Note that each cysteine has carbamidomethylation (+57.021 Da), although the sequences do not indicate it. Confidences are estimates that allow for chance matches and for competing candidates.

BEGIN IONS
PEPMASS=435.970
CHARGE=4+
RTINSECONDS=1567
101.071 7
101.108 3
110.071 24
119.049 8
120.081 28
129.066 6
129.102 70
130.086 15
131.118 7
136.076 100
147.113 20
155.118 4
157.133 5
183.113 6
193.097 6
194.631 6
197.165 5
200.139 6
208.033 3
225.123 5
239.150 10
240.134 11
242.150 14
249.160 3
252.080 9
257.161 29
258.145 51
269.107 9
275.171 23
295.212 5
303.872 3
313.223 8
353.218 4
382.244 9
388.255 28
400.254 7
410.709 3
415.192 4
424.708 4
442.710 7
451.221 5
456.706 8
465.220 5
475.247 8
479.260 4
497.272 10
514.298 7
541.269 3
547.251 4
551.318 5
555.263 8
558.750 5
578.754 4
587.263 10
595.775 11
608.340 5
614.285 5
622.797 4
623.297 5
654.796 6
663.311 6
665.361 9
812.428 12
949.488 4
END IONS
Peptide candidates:
- KALSNMM[+15.9949]HFGGYIQK - 65%
- KALSNM[+15.9949]MHFGGYIQK - 35%
Source protein: Troponin T, cardiac muscle (TNNT2, P45379)
Protein positions: 186-200
Species: Homo sapiens
Precursor neutral mass: 1739.851 Da
Peak identities (first sequence):
147.113	y1 +K
275.171	y2 +Q
388.255	y3 +I
194.631	y3(2+)
551.318	y4 +Y
608.340	y5 +G
665.361	y6 +G
812.428	y7 +F
949.488	y8 +H
475.247	y8(2+)
614.285	y10(2+) +MM[+15.9949]
200.139	b2 +KA
313.223	b3 +L
400.254	b4 +S
514.298	b5 +N
465.220	b8(2+) +MM[+15.9949]H
595.775	b11(2+) +FGG
129.102	y1-H2O
130.086	y1-NH3
257.161	y2-H2O
258.145	y2-NH3
183.113	b2-NH3
295.212	b3-H2O
382.244	b4-H2O
497.272	b5-NH3
456.706	b8-NH3(2+)
558.750	b10-NH3(2+)
587.263	b11-NH3(2+)
101.108	a1
242.150	int(IQ)
101.071	imm. Q
110.071	imm. H
120.081	imm. F
136.076	imm. Y

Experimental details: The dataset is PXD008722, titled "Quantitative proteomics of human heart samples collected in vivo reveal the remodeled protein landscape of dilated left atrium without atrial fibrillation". The material is from Homo sapiens. Recorded for this sample: material: right atrium biopsy; clinical group: mitral valve regurgitation; fraction: 6. Proteins were digested with trypsin. Peptides were fragmented with HCD and the spectra were recorded on Q Exactive.